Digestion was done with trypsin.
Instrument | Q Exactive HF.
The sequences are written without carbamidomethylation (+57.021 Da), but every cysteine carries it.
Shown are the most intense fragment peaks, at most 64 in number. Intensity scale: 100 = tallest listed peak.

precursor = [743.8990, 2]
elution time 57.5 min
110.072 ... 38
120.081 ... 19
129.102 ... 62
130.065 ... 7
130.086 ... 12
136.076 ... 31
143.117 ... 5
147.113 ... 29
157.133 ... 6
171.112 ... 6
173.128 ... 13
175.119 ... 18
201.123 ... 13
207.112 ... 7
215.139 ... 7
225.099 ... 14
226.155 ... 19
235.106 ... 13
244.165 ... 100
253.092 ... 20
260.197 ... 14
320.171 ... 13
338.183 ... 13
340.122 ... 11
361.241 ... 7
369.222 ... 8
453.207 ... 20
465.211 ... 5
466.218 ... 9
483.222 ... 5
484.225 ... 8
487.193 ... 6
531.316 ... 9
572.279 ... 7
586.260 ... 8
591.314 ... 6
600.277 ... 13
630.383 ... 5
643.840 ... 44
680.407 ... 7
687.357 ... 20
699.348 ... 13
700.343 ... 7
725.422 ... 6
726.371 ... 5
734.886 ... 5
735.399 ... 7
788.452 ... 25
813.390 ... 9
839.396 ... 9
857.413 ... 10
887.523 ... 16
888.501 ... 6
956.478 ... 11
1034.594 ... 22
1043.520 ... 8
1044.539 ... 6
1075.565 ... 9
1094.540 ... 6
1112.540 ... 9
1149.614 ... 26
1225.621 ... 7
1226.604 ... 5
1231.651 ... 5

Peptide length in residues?
The peptide has 14 residues.

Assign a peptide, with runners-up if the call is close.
{"ISHDFVSAVSSLPK": "99%"}

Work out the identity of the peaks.
110.072: imm. H, 120.081: imm. F, 129.102: y1-H2O, 130.086: y1-NH3, 143.117: int. AV-CO, 147.113: y1, 171.112: int. AV, 173.128: a2, 201.123: b2, 225.099: int. SH, 226.155: y2-H2O, 244.165: y2, 253.092: int. HD, 320.171: b3-H2O, 338.183: b3, 453.207: b4, 487.193: int. SHDF, 531.316: y5, 572.279: a5, 600.277: b5, 630.383: y6, 643.840: y12++, 687.357: y13++, 699.348: b6, 734.886: prec-H2O++, 788.452: y8, 839.396: b8-H2O, 857.413: b8, 887.523: y9, 956.478: b9, 1034.594: y10, 1043.520: b10, 1112.540: b11-H2O, 1149.614: y11, 1225.621: b12-H2O

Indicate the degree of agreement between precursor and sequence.
The m/z should be 743.8986 in theory, so the error is +0.5 ppm.